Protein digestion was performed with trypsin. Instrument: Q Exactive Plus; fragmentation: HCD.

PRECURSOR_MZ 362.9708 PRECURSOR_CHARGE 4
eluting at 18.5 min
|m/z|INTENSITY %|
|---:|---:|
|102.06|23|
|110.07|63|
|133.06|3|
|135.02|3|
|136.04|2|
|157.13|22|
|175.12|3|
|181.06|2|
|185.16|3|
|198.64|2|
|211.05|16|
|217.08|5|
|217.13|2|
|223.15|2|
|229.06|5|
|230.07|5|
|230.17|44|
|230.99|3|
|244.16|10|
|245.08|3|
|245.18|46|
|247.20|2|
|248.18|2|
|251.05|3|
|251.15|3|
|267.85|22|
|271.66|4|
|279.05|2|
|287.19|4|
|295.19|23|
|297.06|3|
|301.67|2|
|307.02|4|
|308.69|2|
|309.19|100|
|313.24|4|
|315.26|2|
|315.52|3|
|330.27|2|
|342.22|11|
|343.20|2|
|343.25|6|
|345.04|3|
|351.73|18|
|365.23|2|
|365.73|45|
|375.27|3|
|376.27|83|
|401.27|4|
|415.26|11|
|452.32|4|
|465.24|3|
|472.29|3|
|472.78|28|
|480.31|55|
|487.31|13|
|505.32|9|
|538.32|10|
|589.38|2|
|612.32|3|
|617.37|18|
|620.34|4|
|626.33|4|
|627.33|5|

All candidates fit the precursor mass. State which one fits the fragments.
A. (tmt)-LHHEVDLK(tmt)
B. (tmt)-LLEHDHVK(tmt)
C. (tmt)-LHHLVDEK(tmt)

Which one? C, (tmt)-LHHLVDEK(tmt).

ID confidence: 0.99
Fragment matches: 309.19 b3++, 376.27 y1, 110.07 immonium H, 480.31 b2, 365.73 b4++, 230.17 whole tag, 472.78 b6++, 102.06 immonium E, 617.37 b3, 487.31 y2-H2O, 415.26 b5++, 244.16 b4+++, 505.32 y2, 343.25 b1, 217.08 internal DE-CO, 620.34 y3, 452.32 a2, 251.15 internal HL, 465.24 internal HLVD, 245.08 internal DE, 315.52 b6+++, 301.67 y3-H2O++, 315.26 a1, 223.15 internal HL-CO, 589.38 a3